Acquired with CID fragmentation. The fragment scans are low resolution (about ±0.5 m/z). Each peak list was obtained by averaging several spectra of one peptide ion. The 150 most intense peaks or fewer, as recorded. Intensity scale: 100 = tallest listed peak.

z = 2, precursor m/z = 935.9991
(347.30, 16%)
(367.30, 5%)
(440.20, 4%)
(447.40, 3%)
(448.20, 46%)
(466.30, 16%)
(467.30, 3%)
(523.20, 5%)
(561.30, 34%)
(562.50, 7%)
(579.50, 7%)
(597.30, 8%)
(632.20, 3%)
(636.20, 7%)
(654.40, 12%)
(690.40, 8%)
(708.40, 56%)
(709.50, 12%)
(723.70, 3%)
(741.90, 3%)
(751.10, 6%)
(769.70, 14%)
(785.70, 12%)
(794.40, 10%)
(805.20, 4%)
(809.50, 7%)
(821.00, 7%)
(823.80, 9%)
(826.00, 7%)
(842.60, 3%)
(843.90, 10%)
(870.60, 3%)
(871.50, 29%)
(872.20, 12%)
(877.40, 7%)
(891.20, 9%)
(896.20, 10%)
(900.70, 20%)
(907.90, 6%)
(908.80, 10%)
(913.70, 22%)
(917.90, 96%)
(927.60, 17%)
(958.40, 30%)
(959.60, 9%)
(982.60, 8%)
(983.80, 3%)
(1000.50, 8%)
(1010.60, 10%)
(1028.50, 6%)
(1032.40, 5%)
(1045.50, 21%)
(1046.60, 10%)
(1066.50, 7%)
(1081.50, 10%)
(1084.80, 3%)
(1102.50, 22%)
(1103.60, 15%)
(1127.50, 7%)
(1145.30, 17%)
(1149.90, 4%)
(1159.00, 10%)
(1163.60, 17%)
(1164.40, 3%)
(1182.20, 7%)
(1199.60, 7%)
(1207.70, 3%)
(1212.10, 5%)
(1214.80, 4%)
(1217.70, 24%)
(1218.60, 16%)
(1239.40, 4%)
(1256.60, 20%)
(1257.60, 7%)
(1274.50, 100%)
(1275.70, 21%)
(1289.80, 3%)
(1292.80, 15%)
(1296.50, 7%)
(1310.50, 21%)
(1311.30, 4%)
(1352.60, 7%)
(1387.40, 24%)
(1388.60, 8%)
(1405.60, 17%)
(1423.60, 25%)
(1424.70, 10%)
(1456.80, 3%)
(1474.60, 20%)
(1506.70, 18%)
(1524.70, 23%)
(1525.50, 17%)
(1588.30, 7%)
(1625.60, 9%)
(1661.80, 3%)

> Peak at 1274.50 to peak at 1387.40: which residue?
It works out to 112.90, which fits leucine or isoleucine (L/I) (residue mass 113.08).

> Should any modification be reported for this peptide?
No, there is none to report.

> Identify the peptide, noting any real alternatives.
ALVISLGDGSSYFLTTAR (prob. 99%)

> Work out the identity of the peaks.
347.30	y3 +TAR
448.20	y4 +T
561.30	y5 +L
708.40	y6 +F
871.50	y7 +Y
958.40	y8 +S
1045.50	y9 +S
523.20	y9²⁺
1102.50	y10 +G
1217.70	y11 +D
1274.50	y12 +G
1387.40	y13 +L
1474.60	y14 +S
794.40	y15²⁺ +I
843.90	y16²⁺ +V
900.70	y17²⁺ +L
597.30	b6
654.40	b7 +G
1000.50	b11
1163.60	b12 +Y
1310.50	b13 +F
1423.60	b14 +L
1524.70	b15 +T
1625.60	b16 +T
690.40	y6-H2O
1028.50	y9-NH3
1199.60	y11-H2O
1256.60	y12-H2O
1456.80	y14-H2O
466.30	b5-H2O
579.50	b6-H2O
982.60	b11-H2O
1405.60	b14-H2O
1506.70	b15-H2O
467.30	b5-H2O M+1
709.50	y6 M+1
959.60	y8 M+1
1046.60	y9 M+1
1103.60	y10 M+1
1164.40	b12 M+1
1218.60	y11 M+1
1275.70	y12 M+1
1311.30	b13 M+1
1388.60	y13 M+1
1424.70	b14 M+1
1525.50	b15 M+1

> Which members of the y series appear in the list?
y3, y4, y5, y6, y7, y8, y9, y10, y11, y12, y13, y14, y15, y16 and y17.

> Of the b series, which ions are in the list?
b6, b7, b11, b12, b13, b14, b15 and b16.

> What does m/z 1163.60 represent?
The ion observed at m/z 1163.60 is b12. It represents the first 12 residues (ALVISLGDGSSY), charge 1+.

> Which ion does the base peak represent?
For m/z 1274.50, the assignment is y12: the last 12 residues (GDGSSYFLTTAR), charge 1+.